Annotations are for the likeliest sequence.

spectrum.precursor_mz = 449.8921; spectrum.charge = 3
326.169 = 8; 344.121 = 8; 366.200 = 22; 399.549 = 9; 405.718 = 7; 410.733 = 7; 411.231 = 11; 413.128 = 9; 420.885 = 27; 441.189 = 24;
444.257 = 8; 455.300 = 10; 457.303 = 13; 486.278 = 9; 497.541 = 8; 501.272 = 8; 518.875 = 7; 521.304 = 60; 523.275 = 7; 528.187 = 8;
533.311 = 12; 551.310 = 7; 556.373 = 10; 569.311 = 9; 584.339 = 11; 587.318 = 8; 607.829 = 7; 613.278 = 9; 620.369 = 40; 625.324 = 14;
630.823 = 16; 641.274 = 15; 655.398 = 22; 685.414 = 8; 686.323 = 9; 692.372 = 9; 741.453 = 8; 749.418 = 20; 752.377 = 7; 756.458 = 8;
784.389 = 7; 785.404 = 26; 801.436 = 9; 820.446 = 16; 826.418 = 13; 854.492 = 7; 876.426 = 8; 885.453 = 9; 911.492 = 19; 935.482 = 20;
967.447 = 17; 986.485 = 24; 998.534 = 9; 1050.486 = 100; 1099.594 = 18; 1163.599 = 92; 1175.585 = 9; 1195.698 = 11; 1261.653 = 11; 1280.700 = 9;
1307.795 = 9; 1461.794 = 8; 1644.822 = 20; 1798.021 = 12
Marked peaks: 521.30 y4; 620.37 y5 +V; 749.42 y6 +E; 820.45 y7 +A; 410.73 y7²⁺; 935.48 y8 +D; 1050.49 y9 +D; 1163.60 y10 +L; 630.82 y11²⁺ +P; 420.89 y11³⁺; 457.30 y4-CH4SO; 556.37 y5-CH4SO; 685.41 y6-CH4SO; 366.20 y6-H2O²⁺; 756.46 y7-CH4SO; 1099.59 y10-CH4SO; 326.17 int PLD; 441.19 int PLDD; 641.27 int PLDDAE
Likeliest peptide: SPLDDAEVKKVM[Oxidation] (99%)
Modifications: oxidation on M12 | Precursor error: -15.3 ppm | Explained intensity: 52% | Bonds covered: 8 of 11 | Protein: Vesicle-associated membrane protein-associated protein B (Vapb, Q9Z269) | Location: 159-170 | Taxon: Rattus norvegicus | Precursor neutral mass: 1346.654 Da | Order not fixed by the main ion series: K9-M12

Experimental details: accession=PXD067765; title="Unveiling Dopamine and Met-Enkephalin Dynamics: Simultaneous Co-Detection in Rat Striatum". The biological source of the sample is Rattus norvegicus. Fast-scan cyclic voltammetry at carbon microelectrodes was used to co-detect dopamine and met-enkephalin release in rat striatal slices under electrical stimulation of varying parameters. Peptides released from slices were captured on C18 microbeads and analysed by mass spectrometry to validate the enkephalin signals. Experimental condition: material: striatal slice releasate; extract: C18 microbead capture. No protease step here; the peptides were measured undigested. The experiment used timsTOF Pro 2 as its mass spectrometer.